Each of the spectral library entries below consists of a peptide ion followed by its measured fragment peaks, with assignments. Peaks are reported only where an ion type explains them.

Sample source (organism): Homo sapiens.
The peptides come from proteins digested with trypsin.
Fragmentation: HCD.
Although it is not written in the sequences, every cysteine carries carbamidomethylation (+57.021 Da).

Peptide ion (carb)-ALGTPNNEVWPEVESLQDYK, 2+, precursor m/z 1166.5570
(212.103 51) [int PN]; (285.156 222) [b3]; (310.175 39) [y2]; (386.203 59) [b4]; (455.188 193) [int PNNE]; (553.259 53) [y4]; (554.258 261) [int PNNEV]; (740.333 114) [int PNNEVW]; (753.379 58) [y6]; (840.383 61) [b8]
(882.420 60) [y7]; (973.958 281) [y16^2+]; (981.496 55) [y8]; (1109.535 104) [y19^2+]; (1207.583 1000) [y10]; (1393.662 463) [y11]; (1492.720 151) [y12]; (1735.811 41) [y14]; (1946.902 182) [y16]
Assignment confidence: 0.99